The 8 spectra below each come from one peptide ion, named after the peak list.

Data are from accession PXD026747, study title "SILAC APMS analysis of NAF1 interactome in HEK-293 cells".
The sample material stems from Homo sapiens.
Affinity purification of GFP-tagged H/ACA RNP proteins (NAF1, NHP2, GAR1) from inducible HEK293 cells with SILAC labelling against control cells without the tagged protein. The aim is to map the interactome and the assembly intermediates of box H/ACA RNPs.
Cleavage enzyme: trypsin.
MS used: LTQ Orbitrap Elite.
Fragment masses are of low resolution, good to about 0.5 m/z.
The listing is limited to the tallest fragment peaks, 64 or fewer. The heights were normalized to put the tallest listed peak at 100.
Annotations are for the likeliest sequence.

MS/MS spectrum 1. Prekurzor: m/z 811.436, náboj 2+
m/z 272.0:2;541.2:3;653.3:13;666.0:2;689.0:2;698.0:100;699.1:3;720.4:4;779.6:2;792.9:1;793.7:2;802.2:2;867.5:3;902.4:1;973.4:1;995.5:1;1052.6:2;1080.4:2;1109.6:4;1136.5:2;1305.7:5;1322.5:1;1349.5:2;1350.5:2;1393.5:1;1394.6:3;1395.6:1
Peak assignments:
ion	m/z
y6	720.4
y7	867.5
y9	995.5
y10	1052.6
y11	1109.6
y13	1305.7
y13^2+	653.3
y14^2+	689.0
b11	902.4
ID: GSTAPVGGGAFPTIVER(+6.02)
Posterior probability: 0.90
Intensity explained: 21% | Protein match: Protein disulfide-isomerase A6 (PDIA6, Q15084) | Location: 393-409 | Observed mass: 1620.857 Da

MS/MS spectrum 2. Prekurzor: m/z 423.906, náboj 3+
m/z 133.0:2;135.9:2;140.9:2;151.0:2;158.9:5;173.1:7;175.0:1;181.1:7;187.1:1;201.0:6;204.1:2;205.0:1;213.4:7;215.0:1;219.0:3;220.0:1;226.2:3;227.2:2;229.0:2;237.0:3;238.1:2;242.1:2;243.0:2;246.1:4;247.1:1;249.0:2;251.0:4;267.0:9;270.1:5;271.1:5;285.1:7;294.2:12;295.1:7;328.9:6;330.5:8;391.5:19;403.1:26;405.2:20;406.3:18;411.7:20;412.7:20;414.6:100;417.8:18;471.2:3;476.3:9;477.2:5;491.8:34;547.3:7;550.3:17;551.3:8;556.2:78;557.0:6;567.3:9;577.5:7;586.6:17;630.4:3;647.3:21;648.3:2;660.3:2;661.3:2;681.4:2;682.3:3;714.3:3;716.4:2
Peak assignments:
ion	m/z
y1	181.1
y5^2+	328.9
y8^2+	491.8
y9^2+	556.2
y10^3+	405.2
b2	158.9
b3-H2O	270.1
ID: GTEVQVDDIK(+4.03)R(+6.02)
Posterior probability: 0.98
Intensity explained: 25% | Protein match: RuvB-like 2 (RUVBL2, Q9Y230) | Location: 418-428 | Observed mass: 1268.696 Da

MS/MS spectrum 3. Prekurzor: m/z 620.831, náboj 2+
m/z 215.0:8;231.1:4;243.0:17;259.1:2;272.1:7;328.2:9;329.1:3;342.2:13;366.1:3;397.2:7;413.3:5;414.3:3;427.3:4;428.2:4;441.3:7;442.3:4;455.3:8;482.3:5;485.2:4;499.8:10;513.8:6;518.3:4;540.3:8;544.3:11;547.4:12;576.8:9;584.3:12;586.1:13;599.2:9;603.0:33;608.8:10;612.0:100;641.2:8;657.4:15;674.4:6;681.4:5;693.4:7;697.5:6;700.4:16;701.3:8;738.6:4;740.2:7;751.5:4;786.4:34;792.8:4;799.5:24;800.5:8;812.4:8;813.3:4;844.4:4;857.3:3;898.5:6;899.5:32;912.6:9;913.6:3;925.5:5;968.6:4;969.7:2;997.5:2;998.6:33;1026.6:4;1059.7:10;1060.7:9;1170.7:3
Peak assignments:
ion	m/z
y3	397.2
y4	544.3
y5	657.4
y6	786.4
y7	899.5
y8	998.6
y8^2+	499.8
b2	243.0
b3	342.2
b4	455.3
b5	584.3
b6	697.5
b7	844.4
a4	427.3
parent-H2O^2+	612.0
ID: IEVIEIM(+15.99)TDR(+6.02)
Posterior probability: 0.99
Intensity explained: 47% | Observed mass: 1239.647 Da

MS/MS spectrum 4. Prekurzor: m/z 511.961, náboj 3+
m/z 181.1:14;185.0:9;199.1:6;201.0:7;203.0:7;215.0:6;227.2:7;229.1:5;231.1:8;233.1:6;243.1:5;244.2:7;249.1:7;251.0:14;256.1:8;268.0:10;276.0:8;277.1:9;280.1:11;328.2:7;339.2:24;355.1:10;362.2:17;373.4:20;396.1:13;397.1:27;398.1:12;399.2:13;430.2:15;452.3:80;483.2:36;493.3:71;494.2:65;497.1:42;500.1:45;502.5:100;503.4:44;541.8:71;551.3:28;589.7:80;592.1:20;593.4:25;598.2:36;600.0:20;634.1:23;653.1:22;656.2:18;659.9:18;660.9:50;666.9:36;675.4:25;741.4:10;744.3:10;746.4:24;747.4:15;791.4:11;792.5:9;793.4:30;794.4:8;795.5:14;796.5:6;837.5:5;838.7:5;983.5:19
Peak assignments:
ion	m/z
y1	181.1
y2	268.0
y3	339.2
y4	452.3
y5	551.3
y7	793.4
y7^2+	397.1
y9^2+	497.1
y13^2+	675.4
b2	185.0
b3	256.1
b4	355.1
b8	741.4
b10	983.5
b11^2+	541.8
b12^2+	598.2
b13^2+	634.1
b8-H2O^2+	362.2
b9-H2O	837.5
b10-H2O^2+	483.2
y7 isotope	794.4
ID: LAAVDATVNQVLASR(+6.02)
Posterior probability: 0.99
Intensity explained: 37% | Protein match: Protein disulfide-isomerase A6 (PDIA6, Q15084) | Location: 217-231 | Observed mass: 1532.861 Da

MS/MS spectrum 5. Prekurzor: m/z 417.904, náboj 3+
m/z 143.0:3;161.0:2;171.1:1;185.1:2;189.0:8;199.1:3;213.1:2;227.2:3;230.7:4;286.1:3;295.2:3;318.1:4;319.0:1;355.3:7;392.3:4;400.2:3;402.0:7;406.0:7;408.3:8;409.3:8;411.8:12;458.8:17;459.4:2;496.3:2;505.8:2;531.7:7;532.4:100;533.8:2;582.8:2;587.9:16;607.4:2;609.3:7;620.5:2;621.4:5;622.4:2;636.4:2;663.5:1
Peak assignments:
ion	m/z
y6^2+	409.3
y7^2+	458.8
y8^2+	532.4
b2	189.0
b3-H2O	318.1
a2	161.0
parent-H2O^3+	411.8
ID: STFVLDEFK(+4.03)R(+6.02)
Posterior probability: 0.99
Intensity explained: 56% | Protein match: Elongation factor 1-gamma (EEF1G, P26641) | Location: 286-295 | Observed mass: 1250.690 Da

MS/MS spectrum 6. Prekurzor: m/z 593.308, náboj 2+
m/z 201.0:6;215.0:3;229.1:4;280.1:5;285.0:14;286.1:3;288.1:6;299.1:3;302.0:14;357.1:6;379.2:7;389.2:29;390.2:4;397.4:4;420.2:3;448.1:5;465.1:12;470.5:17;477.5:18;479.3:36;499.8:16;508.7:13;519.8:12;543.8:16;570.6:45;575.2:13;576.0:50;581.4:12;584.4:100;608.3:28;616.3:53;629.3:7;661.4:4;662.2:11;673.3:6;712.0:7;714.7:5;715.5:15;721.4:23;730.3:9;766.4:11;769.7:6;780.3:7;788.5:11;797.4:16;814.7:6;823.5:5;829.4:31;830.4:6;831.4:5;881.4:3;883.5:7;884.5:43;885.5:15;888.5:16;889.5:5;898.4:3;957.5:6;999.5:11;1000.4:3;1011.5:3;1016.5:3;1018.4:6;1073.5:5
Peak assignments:
ion	m/z
y2	280.1
y3	379.2
y5	608.3
y6	721.4
y7	884.5
y8	999.5
b2	302.0
b3	465.1
b3-NH3	448.1
b7-H2O	888.5
b8-NH3	1018.4
parent-H2O^2+	584.4
y7 isotope	885.5
y8 isotope	1000.4
ID: WDYLTQVEK(+4.03)
Posterior probability: 0.99
Intensity explained: 33% | Protein match: Calcyclin-binding protein (CACYBP, Q9HB71) | Location: 163-171 | Observed mass: 1184.601 Da

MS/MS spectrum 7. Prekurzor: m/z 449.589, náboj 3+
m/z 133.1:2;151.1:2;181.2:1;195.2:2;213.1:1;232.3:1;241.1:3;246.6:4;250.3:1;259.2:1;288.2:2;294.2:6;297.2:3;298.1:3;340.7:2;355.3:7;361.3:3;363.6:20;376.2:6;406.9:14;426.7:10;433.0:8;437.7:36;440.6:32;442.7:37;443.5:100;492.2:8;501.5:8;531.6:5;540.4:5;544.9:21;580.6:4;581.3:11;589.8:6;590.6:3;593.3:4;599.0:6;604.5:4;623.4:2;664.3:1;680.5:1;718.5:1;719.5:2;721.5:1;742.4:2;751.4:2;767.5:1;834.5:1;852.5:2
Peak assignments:
ion	m/z
y1	151.1
y10^2+	501.5
y11^2+	544.9
y11^3+	363.6
b12^2+	599.0
b2-H2O	241.1
b11-H2O^2+	540.4
y8^2+ or y12^3+	406.9
b9-H2O^2+ or b9-NH3^2+	440.6
parent-H2O^3+	443.5
ID: EESGK(+4.03)PGAHVTVK(+4.03)
Posterior probability: 0.99
Intensity explained: 51% | Protein match: Heterogeneous nuclear ribonucleoproteins A2/B1 (HNRNPA2B1, P22626) | Location: 100-112 | Observed mass: 1345.745 Da

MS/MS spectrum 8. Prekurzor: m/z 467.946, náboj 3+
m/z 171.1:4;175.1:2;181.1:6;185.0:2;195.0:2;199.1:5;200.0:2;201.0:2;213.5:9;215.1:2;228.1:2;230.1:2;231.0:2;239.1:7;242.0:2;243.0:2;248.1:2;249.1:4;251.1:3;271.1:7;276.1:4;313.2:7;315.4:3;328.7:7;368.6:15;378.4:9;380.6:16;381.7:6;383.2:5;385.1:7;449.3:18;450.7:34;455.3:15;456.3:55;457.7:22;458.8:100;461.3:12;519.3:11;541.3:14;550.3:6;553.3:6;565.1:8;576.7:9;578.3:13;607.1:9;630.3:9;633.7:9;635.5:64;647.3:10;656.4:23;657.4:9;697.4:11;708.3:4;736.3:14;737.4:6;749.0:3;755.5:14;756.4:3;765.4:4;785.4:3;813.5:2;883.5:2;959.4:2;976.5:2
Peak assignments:
ion	m/z
y1	181.1
y2	313.2
y4	541.3
y5	656.4
y5^2+	328.7
y6	755.5
y6^2+	378.4
y7	883.5
y10^2+	607.1
y11^2+	635.5
b5	519.3
b6	647.3
b9	976.5
b6-NH3	630.3
y5 isotope	657.4
y6 isotope	756.4
ID: K(+4.03)GTEVQVDDIK(+4.03)R(+6.02)
Posterior probability: 0.99
Intensity explained: 30% | Protein match: RuvB-like 2 (RUVBL2, Q9Y230) | Location: 417-428 | Observed mass: 1400.816 Da